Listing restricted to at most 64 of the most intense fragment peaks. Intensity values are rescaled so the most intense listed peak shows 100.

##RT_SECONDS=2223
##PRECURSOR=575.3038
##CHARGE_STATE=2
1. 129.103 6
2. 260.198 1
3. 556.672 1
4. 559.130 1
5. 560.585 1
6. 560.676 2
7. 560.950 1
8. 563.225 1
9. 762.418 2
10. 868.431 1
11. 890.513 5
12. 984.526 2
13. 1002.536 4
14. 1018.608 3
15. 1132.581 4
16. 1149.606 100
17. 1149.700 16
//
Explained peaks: b8 984.526 | b7-NH3 868.431 | p 1149.606
Best match: RTQEDRVVF [tentative]
Neutral mass: 1148.593 Da

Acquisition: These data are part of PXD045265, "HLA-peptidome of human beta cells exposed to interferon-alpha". This one is from Homo sapiens. Experimental condition: strain: ECN90 beta-cell line; material: pancreatic beta cells; treatment: interferon-alpha; fraction: even HPLC fractions pool. Was there a digestion step? No, the peptides were measured without protease treatment. Mass spectrometer used: Q Exactive HF.